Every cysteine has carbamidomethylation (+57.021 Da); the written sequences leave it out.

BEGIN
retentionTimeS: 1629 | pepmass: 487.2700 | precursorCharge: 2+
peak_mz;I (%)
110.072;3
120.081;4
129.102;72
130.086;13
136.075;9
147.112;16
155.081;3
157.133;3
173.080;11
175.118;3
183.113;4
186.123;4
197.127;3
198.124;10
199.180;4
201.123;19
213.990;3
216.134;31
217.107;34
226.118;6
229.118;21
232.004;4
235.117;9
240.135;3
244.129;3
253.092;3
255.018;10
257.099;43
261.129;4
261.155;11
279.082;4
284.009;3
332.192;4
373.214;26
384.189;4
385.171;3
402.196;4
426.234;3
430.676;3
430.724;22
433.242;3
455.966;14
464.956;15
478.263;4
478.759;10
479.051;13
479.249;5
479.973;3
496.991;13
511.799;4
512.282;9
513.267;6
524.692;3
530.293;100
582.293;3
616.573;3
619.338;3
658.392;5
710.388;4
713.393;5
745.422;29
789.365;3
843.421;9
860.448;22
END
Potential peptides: {"LDSKPTANK": 0.99}
PTMs: none
Elemental formula: C41H72N12O15
Mass error: +1.5 ppm
Intensity explained: 62%
Protein: Coronin-1C (CORO1C, Q9ULV4)
Observed mass: 972.525 Da
Order not shown by the fragments: none
Assignments: {"129.102": "y1-H2O", "130.086": "y1-NH3", "147.112": "y1", "198.124": "int SK-H2O", "201.123": "a2", "216.134": "int SK", "229.118": "b2", "244.129": "y2-NH3", "261.155": "y2", "332.192": "y3", "373.214": "y7^2+", "384.189": "int PTAN", "426.234": "b4-H2O", "430.724": "y8^2+", "433.242": "y4", "478.263": "parent-H2O^2+", "478.759": "parent-NH3^2+", "512.282": "y5-H2O", "513.267": "y5-NH3", "530.293": "y5", "658.392": "y6", "745.422": "y7", "843.421": "y8-NH3", "860.448": "y8"}

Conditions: Derived from Homo sapiens. Dissociation method: HCD.